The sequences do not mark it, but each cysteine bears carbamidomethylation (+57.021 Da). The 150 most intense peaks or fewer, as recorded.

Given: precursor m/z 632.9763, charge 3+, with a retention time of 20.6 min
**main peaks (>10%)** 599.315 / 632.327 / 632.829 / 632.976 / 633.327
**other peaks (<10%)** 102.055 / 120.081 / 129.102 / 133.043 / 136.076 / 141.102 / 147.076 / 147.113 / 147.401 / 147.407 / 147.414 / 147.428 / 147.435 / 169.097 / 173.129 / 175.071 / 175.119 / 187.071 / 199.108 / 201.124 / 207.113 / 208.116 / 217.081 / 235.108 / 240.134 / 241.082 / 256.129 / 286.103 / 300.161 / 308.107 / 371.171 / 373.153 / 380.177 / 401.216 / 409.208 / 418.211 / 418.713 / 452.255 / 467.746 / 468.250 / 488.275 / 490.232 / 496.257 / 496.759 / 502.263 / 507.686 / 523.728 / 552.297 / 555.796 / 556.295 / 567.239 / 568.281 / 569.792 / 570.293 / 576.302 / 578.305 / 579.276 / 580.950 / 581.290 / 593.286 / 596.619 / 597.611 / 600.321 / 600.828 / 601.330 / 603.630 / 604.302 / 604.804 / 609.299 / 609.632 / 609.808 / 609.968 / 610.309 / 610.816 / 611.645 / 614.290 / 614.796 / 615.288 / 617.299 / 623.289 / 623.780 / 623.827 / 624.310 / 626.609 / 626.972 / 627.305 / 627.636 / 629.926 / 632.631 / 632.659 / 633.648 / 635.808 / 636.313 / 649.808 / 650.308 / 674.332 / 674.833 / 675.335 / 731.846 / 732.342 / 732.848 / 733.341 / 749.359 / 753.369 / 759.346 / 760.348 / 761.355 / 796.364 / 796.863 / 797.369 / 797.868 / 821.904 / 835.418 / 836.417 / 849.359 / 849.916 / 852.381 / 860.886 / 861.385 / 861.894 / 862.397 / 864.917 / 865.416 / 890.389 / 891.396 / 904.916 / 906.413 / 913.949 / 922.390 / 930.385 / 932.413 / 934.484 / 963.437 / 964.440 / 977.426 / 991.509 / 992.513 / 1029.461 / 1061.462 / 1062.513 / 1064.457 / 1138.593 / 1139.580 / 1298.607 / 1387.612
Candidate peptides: {"APSHRASQVGFCPTPER": 0.99}
Modifications: only the fixed ones
Elemental formula: C80H125N27O25S
Calculated mass: 1895.9061 Da
Intensity explained: 33%
Cleavages seen: 11 of 16
Order not shown by the fragments: H4-Q8, P15-E16
Labelled peaks: 102.055 is imm(E), 120.081 is imm(F), 133.043 is imm(C(cam)), 141.102 is a2+, 169.097 is b2+, 175.119 is y1+, 199.108 is int. PT, 256.129 is b3+, 300.161 is y5++, 308.107 is int. FC, 371.171 is y6-H2O++, 380.177 is y6++, 401.216 is y3+, 409.208 is b8-H2O++, 418.211 is b8++, 418.713 is b8++ iso1, 467.746 is b9++, 468.250 is b9++ iso1, 496.257 is b10++, 496.759 is b10++ iso1, 502.263 is y4+, 569.792 is b11++, 570.293 is b11++ iso1, 599.315 is y5+, 600.321 is y5+ iso1, 609.299 is y16+++, 609.632 is y16+++ iso1, 609.968 is y16+++ iso2, 626.972 is prec-H2O+++, 627.305 is prec-NH3+++, 627.636 is prec-NH3+++ iso1, 632.976 is prec+++, 649.808 is b12++, 650.308 is b12++ iso1, 759.346 is y6+, 760.348 is y6+ iso1, 761.355 is y6+ iso2, 835.418 is b8+, 836.417 is b8+ iso1, 864.917 is y15++, 865.416 is y15++ iso1, 906.413 is y7+, 934.484 is b9+, 963.437 is y8+, 964.440 is y8+ iso1, 991.509 is b10+, 992.513 is b10+ iso1, 1062.513 is y9+, 1298.607 is b12+

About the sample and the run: Sample details: run type: standard. Precursor fragmentation: HCD. Origin: chemical peptide synthesis.